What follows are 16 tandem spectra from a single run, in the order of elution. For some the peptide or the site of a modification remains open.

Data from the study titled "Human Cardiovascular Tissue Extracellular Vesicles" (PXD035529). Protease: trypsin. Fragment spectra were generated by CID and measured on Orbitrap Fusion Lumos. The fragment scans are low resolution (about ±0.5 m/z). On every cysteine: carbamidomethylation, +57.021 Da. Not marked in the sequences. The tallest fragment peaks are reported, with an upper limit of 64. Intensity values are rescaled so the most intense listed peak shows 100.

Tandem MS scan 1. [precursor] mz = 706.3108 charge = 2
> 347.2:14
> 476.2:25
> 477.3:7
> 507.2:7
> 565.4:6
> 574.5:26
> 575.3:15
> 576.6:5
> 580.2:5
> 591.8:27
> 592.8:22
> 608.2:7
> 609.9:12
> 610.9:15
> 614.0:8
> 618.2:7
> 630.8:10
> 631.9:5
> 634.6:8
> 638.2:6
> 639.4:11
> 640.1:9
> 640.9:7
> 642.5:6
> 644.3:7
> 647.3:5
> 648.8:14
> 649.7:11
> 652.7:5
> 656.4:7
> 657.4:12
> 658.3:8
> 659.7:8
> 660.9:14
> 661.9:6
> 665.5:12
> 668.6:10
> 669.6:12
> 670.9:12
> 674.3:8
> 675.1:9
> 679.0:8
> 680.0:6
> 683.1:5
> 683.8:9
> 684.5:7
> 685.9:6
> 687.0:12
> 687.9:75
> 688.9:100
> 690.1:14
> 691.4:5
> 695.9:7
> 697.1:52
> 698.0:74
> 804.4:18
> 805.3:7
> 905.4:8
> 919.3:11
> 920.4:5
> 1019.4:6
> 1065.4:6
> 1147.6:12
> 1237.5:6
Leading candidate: TM(+31.99)QNTNDVETAR (85%); or other (15%)
Peak identities: parent-H2O 2+ = 697.1, y10 2+ = 574.5, y4 = 476.2, y7 = 804.4, y5 = 575.3, y3 = 347.2, y10 = 1147.6, b8-NH3 = 919.3, y8 = 905.4, b5 = 608.2, y4 isotope = 477.3, b4 = 507.2, y7 isotope = 805.3, y9 = 1019.4, b11 = 1237.5, b9 = 1065.4, a5 = 580.2, b8-NH3 isotope = 920.4

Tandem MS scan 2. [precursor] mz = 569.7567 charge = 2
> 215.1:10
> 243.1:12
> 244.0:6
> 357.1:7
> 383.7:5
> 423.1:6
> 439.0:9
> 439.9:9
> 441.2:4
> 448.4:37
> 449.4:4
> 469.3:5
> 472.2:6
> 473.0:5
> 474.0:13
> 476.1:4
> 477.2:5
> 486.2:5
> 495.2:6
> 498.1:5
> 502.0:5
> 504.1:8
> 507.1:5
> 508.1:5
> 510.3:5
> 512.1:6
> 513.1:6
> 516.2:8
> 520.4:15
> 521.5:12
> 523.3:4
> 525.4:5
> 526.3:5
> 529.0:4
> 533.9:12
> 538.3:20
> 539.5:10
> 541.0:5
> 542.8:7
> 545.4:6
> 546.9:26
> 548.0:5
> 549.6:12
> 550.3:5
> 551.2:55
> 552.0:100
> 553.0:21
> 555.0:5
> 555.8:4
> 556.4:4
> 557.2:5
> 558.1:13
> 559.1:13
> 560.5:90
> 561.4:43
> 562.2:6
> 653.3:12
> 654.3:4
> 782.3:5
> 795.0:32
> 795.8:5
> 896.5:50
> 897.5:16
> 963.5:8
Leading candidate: IENESDM(+31.99)IR (85%); or other (15%)
Peak identities: parent-H2O 2+ = 560.5, y7 = 896.5, y7 isotope = 897.5, y5 = 653.3, b2 = 243.1, a2 = 215.1, b3 = 357.1, b4 = 486.2, y6 = 782.3, y5 isotope = 654.3

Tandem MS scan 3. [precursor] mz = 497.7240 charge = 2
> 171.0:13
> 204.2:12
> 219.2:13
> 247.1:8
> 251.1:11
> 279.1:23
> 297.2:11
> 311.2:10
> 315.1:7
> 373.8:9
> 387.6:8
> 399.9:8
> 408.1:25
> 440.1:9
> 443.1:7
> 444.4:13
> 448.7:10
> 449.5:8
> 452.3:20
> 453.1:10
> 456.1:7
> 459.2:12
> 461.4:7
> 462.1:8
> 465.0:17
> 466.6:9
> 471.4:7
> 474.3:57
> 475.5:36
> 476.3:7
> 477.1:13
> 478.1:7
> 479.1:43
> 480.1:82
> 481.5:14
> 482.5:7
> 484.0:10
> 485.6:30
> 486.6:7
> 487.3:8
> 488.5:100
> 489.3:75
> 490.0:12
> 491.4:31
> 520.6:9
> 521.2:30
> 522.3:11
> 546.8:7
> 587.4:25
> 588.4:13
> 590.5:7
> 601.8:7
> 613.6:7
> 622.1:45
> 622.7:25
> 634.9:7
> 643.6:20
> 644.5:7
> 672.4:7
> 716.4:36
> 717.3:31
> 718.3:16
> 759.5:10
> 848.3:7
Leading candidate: DM(+31.99)ELPTEK (90%)
Peak identities: parent-H2O 2+ = 488.5, y4 = 474.3, y6 = 716.4, b4 = 521.2, b3 = 408.1, y5 = 587.4, b2 = 279.1, a2 = 251.1, b4 isotope = 522.3, b7 = 848.3

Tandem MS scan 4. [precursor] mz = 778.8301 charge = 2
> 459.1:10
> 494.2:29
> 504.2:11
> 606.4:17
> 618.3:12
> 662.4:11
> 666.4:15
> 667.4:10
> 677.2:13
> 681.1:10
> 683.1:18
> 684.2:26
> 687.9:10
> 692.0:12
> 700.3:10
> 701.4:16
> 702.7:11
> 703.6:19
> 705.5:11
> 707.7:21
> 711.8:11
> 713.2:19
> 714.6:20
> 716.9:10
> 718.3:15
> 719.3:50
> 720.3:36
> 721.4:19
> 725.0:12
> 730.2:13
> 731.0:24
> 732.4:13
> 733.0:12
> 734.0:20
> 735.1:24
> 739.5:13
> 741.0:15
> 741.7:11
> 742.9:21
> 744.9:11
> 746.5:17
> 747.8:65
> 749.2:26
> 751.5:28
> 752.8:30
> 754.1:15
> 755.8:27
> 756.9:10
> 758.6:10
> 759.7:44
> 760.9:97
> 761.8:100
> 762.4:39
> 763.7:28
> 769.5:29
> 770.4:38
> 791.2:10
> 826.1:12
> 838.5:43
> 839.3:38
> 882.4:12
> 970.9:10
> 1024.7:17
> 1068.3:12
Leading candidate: LGEDPYYTENGGGQG (65%); or other (35%)
Peak identities: y8 = 719.3, b7 = 838.5, b5-H2O = 494.2, y7 = 618.3, y9 = 882.4

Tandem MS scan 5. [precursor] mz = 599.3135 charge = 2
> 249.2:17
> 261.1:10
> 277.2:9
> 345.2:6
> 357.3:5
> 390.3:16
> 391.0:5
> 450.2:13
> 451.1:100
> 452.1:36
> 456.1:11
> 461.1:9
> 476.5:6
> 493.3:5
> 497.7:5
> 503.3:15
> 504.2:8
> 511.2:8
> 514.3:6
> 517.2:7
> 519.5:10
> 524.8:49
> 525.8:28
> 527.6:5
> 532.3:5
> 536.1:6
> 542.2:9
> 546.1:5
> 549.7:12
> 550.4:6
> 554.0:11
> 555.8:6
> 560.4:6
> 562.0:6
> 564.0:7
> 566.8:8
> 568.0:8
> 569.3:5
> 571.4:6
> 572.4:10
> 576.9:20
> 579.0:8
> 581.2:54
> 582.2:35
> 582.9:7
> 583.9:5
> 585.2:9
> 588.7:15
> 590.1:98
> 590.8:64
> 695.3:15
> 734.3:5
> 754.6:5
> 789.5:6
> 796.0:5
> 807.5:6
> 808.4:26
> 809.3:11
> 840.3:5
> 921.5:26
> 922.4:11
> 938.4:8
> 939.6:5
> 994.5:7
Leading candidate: YIIIGDM(+31.99)GVGK (85%); or other (15%)
Peak identities: parent-H2O 2+ = 590.1, y9 = 921.5, y8 = 808.4, a2 = 249.2, b3 = 390.3, b4 = 503.3, y7 = 695.3, y8 isotope = 809.3, y9 isotope = 922.4, b2 = 277.2, b9 = 994.5, b5 = 560.4, a5 = 532.3

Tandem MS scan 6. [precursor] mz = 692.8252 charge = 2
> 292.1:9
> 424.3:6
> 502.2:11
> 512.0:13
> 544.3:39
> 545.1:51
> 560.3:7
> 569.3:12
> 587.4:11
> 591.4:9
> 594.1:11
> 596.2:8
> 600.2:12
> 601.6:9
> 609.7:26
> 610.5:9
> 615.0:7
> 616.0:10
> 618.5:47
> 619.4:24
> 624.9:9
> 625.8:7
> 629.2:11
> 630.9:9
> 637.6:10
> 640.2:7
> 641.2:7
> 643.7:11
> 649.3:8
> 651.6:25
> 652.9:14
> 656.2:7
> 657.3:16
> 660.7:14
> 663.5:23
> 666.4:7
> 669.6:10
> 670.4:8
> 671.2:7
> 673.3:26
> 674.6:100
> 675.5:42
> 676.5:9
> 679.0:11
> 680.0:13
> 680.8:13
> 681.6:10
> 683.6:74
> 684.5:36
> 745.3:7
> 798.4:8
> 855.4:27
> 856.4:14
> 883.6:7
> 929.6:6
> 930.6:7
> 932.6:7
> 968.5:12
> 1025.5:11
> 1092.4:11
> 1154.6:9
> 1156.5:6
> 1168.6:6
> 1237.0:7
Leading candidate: TEEGLGFNIM(+31.99)GGK (85%); or other (15%)
Peak identities: parent-H2O 2+ = 683.6, y8 = 855.4, y6 = 651.6, y8 isotope = 856.4, y9 = 968.5, b6-H2O = 569.3, b6 = 587.4, y10 = 1025.5, a5 = 502.2, y11 = 1154.6, y7 = 798.4, y4 = 424.3

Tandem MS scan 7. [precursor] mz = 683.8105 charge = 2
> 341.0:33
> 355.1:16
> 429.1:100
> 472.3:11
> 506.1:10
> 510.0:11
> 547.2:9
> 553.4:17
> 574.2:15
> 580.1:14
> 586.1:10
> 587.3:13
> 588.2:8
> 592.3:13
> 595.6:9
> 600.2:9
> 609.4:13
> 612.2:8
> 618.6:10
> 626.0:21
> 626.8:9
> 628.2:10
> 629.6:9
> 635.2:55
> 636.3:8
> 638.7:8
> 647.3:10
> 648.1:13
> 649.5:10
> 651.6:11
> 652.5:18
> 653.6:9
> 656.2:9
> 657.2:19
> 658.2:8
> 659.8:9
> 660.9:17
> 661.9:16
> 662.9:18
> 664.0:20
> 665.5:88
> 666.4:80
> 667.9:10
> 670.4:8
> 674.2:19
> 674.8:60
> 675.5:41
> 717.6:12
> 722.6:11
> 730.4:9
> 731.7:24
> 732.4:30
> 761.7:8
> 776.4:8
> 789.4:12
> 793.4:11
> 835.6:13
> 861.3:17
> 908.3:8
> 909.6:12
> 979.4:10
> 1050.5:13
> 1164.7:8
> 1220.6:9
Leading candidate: GTEFAESADAALQG (99%)
Peak identities: parent-H2O 2+ = 674.8, b6 = 635.2, y8 = 732.4, y9 = 861.3, y6 = 574.2, b11 = 1050.5, b8 = 793.4, b5 = 506.1, y7-NH3 = 628.2, b10 = 979.4, b9 = 908.3, b6 isotope = 636.3

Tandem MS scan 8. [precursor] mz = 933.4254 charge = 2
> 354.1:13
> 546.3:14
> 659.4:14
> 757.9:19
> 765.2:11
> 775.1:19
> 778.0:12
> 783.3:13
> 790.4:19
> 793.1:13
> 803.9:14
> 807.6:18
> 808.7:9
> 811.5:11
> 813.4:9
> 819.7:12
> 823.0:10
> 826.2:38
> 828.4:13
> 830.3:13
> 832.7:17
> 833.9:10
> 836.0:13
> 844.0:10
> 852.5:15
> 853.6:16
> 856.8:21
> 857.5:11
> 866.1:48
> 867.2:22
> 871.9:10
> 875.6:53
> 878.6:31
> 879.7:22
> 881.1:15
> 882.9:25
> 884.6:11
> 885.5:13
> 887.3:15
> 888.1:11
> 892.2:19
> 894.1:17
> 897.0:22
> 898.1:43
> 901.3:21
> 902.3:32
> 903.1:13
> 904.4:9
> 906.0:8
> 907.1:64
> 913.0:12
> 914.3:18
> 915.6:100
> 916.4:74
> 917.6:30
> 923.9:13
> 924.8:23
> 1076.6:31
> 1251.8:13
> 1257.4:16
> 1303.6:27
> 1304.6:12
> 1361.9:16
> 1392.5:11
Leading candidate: unassigned

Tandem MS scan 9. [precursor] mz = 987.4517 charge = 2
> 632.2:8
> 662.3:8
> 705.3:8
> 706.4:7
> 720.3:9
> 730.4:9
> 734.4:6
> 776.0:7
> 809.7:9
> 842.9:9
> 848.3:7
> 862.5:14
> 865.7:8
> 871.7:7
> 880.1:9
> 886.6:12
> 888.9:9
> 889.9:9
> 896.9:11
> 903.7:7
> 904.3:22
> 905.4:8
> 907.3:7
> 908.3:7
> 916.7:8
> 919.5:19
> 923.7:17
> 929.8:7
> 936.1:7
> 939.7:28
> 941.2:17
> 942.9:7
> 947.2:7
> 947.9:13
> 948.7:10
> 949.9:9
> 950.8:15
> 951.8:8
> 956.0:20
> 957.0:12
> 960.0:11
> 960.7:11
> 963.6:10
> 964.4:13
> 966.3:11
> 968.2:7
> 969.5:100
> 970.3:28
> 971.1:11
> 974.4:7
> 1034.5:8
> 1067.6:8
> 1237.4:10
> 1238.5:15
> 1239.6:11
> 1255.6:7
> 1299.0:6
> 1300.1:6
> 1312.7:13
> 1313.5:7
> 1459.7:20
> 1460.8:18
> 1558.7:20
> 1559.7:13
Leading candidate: NNSVVFYDWEGTEEVGK selected as M+1 (85%); or other (15%)
Peak identities: b8 = 939.7, y12 = 1459.7, y13 = 1558.7, y12 isotope = 1460.8, y11 = 1312.7, y13 isotope = 1559.7, y12 2+ = 730.4, y6 = 662.3, y9 = 1034.5, y11 isotope = 1313.5, y8 = 848.3

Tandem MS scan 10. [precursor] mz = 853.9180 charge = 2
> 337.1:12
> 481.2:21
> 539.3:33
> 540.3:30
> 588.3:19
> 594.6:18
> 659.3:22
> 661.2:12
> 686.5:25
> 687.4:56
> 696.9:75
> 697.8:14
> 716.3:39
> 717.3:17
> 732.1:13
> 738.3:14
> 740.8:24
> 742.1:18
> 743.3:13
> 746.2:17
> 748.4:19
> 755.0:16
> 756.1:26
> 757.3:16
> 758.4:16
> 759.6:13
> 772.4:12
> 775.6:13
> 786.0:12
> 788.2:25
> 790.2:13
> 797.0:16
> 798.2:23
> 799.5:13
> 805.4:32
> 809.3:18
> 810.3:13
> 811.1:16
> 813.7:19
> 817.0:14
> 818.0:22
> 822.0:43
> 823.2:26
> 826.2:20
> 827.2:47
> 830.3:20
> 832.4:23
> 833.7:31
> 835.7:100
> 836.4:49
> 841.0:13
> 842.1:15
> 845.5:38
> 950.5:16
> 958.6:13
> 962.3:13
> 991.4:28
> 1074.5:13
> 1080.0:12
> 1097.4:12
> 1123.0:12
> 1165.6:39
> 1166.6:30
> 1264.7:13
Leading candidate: LLDTVDDM(+31.99)LANDIAR (40%); or other (60%)
Peak identities: y10 = 1165.6, y10 isotope = 1166.6, y6 = 659.3, y5 = 588.3, y11 = 1264.7, y7 or b7 = 772.4

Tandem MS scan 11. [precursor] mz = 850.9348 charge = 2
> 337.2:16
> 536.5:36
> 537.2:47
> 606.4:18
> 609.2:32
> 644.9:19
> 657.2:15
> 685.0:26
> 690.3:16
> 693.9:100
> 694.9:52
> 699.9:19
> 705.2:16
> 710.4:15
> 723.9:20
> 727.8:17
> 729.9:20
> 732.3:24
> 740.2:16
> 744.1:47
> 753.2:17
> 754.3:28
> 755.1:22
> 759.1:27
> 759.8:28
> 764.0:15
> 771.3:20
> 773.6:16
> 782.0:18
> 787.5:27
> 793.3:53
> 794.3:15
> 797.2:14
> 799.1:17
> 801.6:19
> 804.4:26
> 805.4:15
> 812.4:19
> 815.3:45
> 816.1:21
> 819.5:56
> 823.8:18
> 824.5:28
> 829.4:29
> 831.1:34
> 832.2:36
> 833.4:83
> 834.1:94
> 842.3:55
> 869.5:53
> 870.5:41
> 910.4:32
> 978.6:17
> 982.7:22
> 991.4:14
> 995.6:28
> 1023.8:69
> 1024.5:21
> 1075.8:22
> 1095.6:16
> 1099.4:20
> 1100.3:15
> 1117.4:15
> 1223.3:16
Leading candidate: LM(+31.99)NTNLIFIM(+15.99)VESK (30%); or other (70%)
Peak identities: parent-H2O 2+ = 842.3, y7 = 869.5, b7 = 832.2, y5 = 609.2, y8 = 982.7, b5 = 606.4, y6-NH3 = 705.2, y9 = 1095.6

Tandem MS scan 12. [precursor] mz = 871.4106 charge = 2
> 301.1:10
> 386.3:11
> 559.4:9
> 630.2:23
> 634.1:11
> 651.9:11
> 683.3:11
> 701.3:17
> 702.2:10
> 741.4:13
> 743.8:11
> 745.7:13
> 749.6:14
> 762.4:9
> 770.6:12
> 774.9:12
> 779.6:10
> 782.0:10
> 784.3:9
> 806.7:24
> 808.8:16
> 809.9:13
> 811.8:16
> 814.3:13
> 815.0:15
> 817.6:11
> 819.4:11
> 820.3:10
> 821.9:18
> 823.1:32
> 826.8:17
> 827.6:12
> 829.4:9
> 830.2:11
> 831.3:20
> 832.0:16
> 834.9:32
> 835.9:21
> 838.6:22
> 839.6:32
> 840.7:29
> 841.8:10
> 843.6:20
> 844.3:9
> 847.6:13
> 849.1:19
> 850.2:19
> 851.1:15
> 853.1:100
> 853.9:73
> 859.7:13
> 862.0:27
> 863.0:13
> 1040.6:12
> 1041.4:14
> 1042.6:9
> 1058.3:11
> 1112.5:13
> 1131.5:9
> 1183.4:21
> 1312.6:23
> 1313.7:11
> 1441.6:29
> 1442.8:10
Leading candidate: LGLGIDEDEVAAEEPNA (90%)
Peak identities: b14 = 1441.6, b13 = 1312.6, y6 = 630.2, y7 = 701.3, b10 = 1041.4, b11 = 1112.5, b13 isotope = 1313.7, b14 isotope = 1442.8, y3 = 301.1, y7 isotope = 702.2, b10 isotope = 1042.6

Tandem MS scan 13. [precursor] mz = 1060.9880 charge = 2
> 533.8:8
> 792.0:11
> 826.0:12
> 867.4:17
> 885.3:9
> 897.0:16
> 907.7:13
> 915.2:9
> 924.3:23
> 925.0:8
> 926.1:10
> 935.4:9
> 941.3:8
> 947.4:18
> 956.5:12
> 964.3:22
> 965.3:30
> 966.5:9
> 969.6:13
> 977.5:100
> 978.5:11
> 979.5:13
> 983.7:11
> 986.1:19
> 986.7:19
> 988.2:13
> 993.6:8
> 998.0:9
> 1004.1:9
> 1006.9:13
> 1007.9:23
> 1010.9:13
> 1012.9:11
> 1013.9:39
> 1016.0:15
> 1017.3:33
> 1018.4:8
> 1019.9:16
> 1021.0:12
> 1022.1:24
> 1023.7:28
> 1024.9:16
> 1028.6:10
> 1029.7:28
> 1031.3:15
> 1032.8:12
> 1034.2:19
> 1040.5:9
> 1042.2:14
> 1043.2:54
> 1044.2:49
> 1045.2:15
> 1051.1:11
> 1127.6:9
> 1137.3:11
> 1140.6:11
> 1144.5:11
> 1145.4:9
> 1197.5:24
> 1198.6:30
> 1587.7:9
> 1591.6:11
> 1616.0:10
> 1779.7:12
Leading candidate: ADAIYNM(+31.99)IGYPNFIM(+15.99)DPK (40%); or other (60%)
Peak identities: y8 = 977.5, y10 = 1197.5, b8 = 924.3, b9-NH3 = 964.3, y9 = 1140.6, b10 = 1144.5, y8 isotope = 978.5, b10 isotope = 1145.4, y13 = 1587.7

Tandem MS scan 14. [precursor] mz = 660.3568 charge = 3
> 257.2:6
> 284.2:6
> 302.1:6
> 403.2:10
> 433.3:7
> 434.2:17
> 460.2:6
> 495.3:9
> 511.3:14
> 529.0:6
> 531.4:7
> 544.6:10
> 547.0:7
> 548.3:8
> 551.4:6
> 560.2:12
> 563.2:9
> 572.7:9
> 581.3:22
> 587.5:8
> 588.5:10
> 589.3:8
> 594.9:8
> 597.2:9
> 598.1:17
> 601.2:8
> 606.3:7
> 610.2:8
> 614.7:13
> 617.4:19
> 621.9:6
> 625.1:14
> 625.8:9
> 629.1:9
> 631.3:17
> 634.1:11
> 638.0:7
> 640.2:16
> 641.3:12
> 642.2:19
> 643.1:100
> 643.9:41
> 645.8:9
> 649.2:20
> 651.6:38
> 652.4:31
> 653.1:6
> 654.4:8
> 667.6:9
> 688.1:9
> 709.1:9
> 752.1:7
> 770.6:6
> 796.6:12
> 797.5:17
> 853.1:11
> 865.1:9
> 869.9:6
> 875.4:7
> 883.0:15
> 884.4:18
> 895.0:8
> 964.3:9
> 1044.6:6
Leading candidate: TILGTM(+31.99)PAFEVSLQALQK (35%); or other (65%)
Peak identities: b6 = 649.2, y11 2+ = 617.4, b6-H2O or b12-H2O 2+ = 631.3, b12 2+ = 640.2, y16 2+ = 883.0, b15 2+ = 796.6, b16 2+ = 853.1, b11 2+ = 597.2, b9 = 964.3, y5 = 587.5, y2-H2O = 257.2

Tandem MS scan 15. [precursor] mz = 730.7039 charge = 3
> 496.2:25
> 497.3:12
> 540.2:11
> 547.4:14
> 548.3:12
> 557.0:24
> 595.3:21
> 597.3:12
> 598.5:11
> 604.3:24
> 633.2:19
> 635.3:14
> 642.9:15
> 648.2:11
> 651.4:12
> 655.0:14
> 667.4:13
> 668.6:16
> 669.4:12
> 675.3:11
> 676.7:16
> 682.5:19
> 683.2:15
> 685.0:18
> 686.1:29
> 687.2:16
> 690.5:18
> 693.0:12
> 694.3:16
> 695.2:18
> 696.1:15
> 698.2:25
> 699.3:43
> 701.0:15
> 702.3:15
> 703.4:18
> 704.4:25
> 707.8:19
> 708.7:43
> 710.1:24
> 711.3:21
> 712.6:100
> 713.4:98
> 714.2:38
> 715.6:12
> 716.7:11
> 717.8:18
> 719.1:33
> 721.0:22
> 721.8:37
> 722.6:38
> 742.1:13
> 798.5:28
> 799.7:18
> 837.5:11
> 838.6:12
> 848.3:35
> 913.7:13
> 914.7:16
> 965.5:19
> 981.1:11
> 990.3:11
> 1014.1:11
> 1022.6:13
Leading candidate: VIQGDGVDINTLQEIVEGM(+31.99)K (35%); or other (65%)
Peak identities: y6 = 708.7, b16 2+ = 848.3, b15 2+ = 798.5, y4 = 496.2, b11 2+ = 557.0, y5 = 595.3, y8 = 965.5, b14 2+ = 742.1, b19 2+ = 1022.6, y7 = 837.5

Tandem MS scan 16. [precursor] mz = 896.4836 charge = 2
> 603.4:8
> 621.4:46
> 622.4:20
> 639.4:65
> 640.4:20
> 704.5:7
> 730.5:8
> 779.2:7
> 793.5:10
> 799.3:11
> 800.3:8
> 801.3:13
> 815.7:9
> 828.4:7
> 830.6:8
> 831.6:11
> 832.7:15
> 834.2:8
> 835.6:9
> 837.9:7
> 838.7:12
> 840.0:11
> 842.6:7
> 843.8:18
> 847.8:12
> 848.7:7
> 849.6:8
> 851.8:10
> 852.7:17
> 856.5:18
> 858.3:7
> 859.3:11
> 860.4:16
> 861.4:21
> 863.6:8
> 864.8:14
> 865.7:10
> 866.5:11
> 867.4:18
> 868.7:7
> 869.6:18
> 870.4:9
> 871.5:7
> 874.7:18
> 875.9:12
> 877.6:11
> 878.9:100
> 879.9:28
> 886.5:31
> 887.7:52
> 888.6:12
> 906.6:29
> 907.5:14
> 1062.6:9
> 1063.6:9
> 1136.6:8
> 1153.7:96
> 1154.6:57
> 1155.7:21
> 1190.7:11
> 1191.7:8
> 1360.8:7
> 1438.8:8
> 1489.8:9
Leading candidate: GPTVGGGLPGIGVQGLEGNL (85%); or other (15%)
Peak identities: y12 = 1153.7, b8 = 639.4, y12 isotope = 1154.6, parent-H2O 2+ = 887.7, b8-H2O = 621.4, y9 = 886.5, b11 = 906.6, b8-H2O isotope = 622.4, b8 isotope = 640.4, y9-NH3 = 869.6, b11 isotope = 907.5, b14 = 1190.7, b10 = 793.5, b17 = 1489.8, b13 = 1062.6, y9-NH3 isotope = 870.4, y12-NH3 = 1136.6, y7 = 730.5, b14 isotope = 1191.7, b16 = 1360.8